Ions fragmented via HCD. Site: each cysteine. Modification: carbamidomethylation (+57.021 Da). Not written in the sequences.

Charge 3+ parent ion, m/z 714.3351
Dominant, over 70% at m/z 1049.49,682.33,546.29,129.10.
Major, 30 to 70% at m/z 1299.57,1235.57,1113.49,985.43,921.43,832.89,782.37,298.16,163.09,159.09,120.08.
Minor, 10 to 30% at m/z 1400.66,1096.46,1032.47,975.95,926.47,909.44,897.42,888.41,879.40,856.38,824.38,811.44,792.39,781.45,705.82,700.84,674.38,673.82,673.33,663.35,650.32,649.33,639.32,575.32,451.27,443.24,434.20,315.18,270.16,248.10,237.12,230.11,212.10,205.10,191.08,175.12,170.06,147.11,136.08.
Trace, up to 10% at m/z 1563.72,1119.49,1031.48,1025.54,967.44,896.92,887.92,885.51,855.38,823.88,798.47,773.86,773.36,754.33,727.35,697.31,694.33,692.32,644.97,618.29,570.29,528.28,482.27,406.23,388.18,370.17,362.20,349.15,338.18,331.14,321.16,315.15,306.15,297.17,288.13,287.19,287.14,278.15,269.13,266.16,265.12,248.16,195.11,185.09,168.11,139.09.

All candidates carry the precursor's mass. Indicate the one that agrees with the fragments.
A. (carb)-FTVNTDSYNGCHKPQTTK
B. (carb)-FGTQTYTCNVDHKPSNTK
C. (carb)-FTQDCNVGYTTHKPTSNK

B; (carb)-FGTQTYTCNVDHKPSNTK. Per candidate, the matched b and y ions number 4 for A, 21 for B and 7 for C.

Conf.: good
Fragment assignments:
129.10 y1-H2O
546.29 y5
163.09 a1
120.08 immonium F
832.89 y14++
782.37 y13++
811.44 y7
888.41 y15-NH3++
191.08 b1
700.84 y12++
248.10 b2
674.38 y6
926.47 y8
136.08 immonium Y
147.11 y1
824.38 y14-NH3++
909.44 y8-NH3
1400.66 y12
975.95 y17++
650.32 y11++
897.42 y15++ M+1
406.23 y7++
269.13 internal GTQ-H2O
321.16 a3
1025.54 y9
967.44 y17-NH3++
773.86 y13-NH3++
287.14 internal GTQ
248.16 y2
331.14 b3-H2O
362.20 y3
692.32 y12-NH3++
570.29 y10++
349.15 b3
823.88 y14-H2O++
896.92 y15++
1563.72 y13
388.18 internal GTQT
887.92 y15-H2O++
773.36 y13-H2O++
528.28 y5-H2O